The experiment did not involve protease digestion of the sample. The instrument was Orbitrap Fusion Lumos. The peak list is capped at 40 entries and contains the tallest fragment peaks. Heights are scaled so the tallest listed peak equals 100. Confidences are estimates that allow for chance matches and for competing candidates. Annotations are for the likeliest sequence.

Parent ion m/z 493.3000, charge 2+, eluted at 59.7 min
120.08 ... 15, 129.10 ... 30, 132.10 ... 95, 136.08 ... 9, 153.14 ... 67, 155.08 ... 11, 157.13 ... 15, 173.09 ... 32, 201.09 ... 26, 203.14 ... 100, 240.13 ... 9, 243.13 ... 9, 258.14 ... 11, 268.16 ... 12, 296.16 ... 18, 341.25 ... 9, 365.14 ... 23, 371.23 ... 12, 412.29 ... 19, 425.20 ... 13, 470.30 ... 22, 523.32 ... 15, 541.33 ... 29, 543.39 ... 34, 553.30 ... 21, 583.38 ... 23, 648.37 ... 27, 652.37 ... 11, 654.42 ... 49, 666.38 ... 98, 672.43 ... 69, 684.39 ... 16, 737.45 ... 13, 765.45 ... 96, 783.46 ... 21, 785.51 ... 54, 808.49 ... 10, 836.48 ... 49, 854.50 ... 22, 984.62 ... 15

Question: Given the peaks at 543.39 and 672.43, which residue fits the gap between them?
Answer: The residue mass of glutamate (E) is 129.04, which matches the gap of 129.04.

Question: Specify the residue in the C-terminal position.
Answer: That is leucine or isoleucine (L/I).

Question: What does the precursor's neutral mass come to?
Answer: 984.585 Da, i.e. (m/z − 1.00728) × 2.

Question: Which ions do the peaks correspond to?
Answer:
| m/z | ion |
|---|---|
| 132.10 | y1 +L |
| 203.14 | y2 +A |
| 543.39 | y5 +KLV |
| 672.43 | y6 +E |
| 785.51 | y7 +I |
| 201.09 | b2 +EA |
| 684.39 | b6 |
| 783.46 | b7 +V |
| 854.50 | b8 +A |
| 654.42 | y6-H2O |
| 296.16 | b3-H2O |
| 425.20 | b4-H2O |
| 553.30 | b5-H2O |
| 666.38 | b6-H2O |
| 765.45 | b7-H2O |
| 836.48 | b8-H2O |
| 173.09 | a2 |
| 240.13 | EK-H2O internal |
| 243.13 | IE internal |
| 258.14 | EK internal |
| 341.25 | KLV internal |
| 371.23 | IEK internal |
| 412.29 | KLVA internal |
| 470.30 | EKLV internal |

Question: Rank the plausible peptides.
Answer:
* EAIEKLVAL (confidence 0.99)

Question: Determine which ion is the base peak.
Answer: At m/z 203.14 the ion is y2, which denotes the last 2 residues (AL), charge 1+.